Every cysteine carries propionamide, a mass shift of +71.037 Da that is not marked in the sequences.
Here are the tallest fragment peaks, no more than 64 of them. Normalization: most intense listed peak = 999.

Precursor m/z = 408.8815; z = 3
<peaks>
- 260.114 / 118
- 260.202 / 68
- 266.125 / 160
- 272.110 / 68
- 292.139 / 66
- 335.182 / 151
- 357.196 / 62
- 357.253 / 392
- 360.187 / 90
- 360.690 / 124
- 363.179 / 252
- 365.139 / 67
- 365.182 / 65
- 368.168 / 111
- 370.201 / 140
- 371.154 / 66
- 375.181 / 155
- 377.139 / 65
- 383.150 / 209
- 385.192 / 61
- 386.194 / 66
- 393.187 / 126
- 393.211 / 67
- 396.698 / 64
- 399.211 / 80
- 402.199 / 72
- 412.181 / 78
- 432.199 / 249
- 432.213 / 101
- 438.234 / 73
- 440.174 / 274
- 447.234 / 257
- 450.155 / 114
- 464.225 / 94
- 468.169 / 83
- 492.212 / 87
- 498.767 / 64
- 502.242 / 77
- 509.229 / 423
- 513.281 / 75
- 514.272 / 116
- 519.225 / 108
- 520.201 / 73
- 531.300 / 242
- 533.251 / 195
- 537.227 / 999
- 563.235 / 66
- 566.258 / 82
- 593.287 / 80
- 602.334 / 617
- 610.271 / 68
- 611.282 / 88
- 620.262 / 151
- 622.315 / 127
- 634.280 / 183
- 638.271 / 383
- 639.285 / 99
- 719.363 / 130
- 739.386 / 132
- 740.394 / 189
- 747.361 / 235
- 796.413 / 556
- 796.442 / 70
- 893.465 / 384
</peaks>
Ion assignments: 260.20 = y2 +IK | 357.25 = y3 +P | 531.30 = y4 +C | 602.33 = y5 +A | 739.39 = y6 +H | 370.20 = y6++ | 796.41 = y7 +G | 893.47 = y8 +P | 447.23 = y8++ | 514.27 = y4-NH3 | 266.13 = internal GHA | 292.14 = internal PGH | 363.18 = internal PGHA | 383.15 = internal HAC | 385.19 = internal CPI | 393.19 = internal TPGH | 440.17 = internal GHAC | 537.23 = internal PGHAC | 634.28 = internal PGHACP
Rank 1: MVTPGHACPIK (99%)
Elemental formula: C53H89N15O14S2 | Calculated monoisotopic mass: 1223.6155 Da | Precursor mass error: +5.9 ppm | Explained intensity: 50% | From protein: Fructose-bisphosphate aldolase C (ALDOC, P09972) | Position in protein: 233-243 | Protein's organism: Homo sapiens | Stretches of unproven order: M1-T3, I10-K11

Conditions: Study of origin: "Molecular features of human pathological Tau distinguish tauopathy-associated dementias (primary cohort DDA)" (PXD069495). Sample species: Homo sapiens. Experimental condition: material: cerebral cortex; clinical group: Alzheimer disease; extract: sarkosyl-insoluble fraction. Digestion was done with trypsin. The peptides were measured on timsTOF Pro.